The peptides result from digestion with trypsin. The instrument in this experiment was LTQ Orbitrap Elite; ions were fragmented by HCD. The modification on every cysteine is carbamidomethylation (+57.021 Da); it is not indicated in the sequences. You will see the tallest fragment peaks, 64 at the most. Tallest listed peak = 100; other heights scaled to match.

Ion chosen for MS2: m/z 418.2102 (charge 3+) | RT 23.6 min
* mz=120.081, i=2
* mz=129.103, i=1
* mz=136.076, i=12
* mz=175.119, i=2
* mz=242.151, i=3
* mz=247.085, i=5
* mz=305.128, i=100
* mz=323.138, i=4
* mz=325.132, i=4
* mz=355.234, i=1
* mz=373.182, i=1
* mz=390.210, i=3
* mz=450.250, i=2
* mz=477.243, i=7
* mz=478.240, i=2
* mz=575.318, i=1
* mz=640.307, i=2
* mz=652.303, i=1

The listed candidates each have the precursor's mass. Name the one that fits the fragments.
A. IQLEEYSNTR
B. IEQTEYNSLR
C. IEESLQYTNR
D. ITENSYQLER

IQLEEYSNTR (A).

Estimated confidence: confident, 99%
Marked peaks: imm. Y = 136.076, y1 = 175.119, b2 = 242.151, b3 = 355.234, y3-NH3 = 373.182, y3 = 390.210, y4 = 477.243, y5 = 640.307